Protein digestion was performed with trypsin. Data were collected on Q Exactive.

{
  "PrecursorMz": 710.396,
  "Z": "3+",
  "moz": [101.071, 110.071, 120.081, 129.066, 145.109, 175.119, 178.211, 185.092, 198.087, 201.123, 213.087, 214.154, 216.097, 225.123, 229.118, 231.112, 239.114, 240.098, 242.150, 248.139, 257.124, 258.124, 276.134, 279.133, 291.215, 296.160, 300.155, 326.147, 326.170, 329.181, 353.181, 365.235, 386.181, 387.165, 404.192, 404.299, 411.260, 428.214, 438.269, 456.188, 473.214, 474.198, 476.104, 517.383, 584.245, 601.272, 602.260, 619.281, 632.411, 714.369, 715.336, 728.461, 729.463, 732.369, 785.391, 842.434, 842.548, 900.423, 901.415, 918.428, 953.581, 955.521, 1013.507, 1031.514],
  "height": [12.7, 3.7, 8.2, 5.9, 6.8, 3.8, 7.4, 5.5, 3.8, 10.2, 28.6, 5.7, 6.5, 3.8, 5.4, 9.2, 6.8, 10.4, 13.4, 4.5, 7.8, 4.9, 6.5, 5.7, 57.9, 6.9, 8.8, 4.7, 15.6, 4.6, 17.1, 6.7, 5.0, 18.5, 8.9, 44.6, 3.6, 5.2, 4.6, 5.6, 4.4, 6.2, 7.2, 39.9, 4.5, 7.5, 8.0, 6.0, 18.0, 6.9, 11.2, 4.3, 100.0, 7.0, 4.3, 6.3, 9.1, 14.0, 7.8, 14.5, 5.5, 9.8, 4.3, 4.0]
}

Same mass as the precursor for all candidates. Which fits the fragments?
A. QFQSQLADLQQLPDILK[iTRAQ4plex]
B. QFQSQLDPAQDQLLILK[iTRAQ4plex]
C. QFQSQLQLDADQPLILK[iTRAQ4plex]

A; QFQSQLADLQQLPDILK[iTRAQ4plex]. A count of matched b and y ions gives 13 for A, 7 for B and 7 for C.

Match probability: 99%
Fragment annotation: 101.07 (a1+) | 120.08 (Imm-F) | 145.11 (cleaved tag) | 185.09 (internal PD-CO) | 198.09 (internal QS-H2O) | 201.12 (internal DL-CO) | 213.09 (internal PD) | 214.15 (internal QL-CO) | 216.10 (internal QS) | 229.12 (internal DL) | 242.15 (internal QL) | 248.14 (a2+) | 257.12 (internal QQ) | 258.12 (b2-H2O+) | 276.13 (b2+) | 291.22 (y1+) | 300.16 (internal LAD) | 326.17 (internal LPD) | 329.18 (internal SQL) | 365.24 (y5++) | 386.18 (b3-H2O+) | 387.17 (b3-NH3+) | 404.19 (b3+) | 404.30 (y2+) | 428.21 (internal QLAD) | 473.21 (b4-H2O+) | 474.20 (b4-NH3+) | 517.38 (y3+) | 601.27 (b5-H2O+) | 602.26 (b5-NH3+) | 619.28 (b5+) | 632.41 (y4+) | 715.34 (b6-NH3+) | 729.46 (y5+) | 732.37 (b6+) | 785.39 (b7-H2O+) | 842.55 (y6+) | 900.42 (b8-H2O+) | 918.43 (b8+) | 953.58 (y7-NH3+) | 1013.51 (b9-H2O+) | 1031.51 (b9+)